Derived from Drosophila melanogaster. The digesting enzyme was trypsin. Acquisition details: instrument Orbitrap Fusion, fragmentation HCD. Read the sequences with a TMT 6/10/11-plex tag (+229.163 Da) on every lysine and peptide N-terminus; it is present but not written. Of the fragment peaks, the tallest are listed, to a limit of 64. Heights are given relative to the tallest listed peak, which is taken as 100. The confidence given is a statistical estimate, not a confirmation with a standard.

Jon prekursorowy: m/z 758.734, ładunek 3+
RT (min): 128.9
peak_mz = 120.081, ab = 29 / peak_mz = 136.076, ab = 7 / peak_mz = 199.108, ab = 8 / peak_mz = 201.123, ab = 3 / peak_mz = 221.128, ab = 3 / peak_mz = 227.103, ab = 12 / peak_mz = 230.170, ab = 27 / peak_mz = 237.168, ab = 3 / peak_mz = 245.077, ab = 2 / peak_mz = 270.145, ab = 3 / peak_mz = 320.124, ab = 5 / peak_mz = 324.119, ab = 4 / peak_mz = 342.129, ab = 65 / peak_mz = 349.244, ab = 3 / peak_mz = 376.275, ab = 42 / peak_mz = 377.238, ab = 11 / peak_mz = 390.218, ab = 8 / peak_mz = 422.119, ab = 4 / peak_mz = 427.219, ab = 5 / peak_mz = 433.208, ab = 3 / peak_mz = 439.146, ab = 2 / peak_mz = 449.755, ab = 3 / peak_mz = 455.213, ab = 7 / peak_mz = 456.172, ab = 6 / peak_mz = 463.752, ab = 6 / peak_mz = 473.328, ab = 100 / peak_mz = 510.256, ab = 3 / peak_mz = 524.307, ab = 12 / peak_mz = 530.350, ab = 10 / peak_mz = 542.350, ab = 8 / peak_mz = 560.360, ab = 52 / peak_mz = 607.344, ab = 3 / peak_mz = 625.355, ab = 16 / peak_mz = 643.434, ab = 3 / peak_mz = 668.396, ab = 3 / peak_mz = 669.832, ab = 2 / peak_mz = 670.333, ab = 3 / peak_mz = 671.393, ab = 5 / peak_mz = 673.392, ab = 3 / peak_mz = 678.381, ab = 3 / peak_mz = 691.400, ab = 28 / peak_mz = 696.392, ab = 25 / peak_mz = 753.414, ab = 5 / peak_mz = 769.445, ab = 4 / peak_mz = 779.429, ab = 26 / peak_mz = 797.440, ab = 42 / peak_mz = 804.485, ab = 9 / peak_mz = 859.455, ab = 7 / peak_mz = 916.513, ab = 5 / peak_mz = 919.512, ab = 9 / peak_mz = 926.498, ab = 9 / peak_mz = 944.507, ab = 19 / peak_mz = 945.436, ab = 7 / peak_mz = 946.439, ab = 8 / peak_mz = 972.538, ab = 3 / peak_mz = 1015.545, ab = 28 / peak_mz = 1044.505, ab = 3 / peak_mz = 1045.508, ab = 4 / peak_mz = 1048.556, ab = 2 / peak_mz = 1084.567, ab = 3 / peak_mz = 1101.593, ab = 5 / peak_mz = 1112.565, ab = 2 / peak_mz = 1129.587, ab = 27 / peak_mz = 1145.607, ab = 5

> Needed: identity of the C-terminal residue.
Residue: lysine (K).

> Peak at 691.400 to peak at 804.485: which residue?
The gap equals 113.085 and corresponds to leucine or isoleucine (L/I), which has a residue mass of 113.084.

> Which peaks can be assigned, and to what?
mz,ion
376.275,y1 +K
473.328,y2 +P
237.168,y2++
560.360,y3 +S
691.400,y4 +M
804.485,y5 +L
919.512,y6 +D
1048.556,y7 +E
1145.607,y8 +P
377.238,b1 +F
524.307,b2 +F
625.355,b3 +T
696.392,b4 +A
797.440,b5 +T
944.507,b6 +F
1015.545,b7 +A
1129.587,b8 +N
542.350,y3-H2O
673.392,y4-H2O
607.344,b3-H2O
678.381,b4-H2O
779.429,b5-H2O
926.498,b6-H2O
1112.565,b8-NH3
349.244,a1
668.396,a4
769.445,a5
916.513,a6
1101.593,a8
199.108,internal PE-CO
227.103,internal PE
245.077,internal ED
324.119,internal PED-H2O
342.129,internal PED
455.213,internal PEDL
456.172,internal NPED
120.081,Imm-F
230.170,intact tag

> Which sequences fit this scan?
FFTATFANPEDLMSPK
Confidence: 0.99
Alternative assignments: -

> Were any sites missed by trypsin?
It has none.

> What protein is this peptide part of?
Microsomal glutathione S-transferase 1 (Mgstl, Q8SY70), residues 40 to 55.

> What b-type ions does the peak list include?
b1, b2, b3, b4, b5, b6, b7 and b8.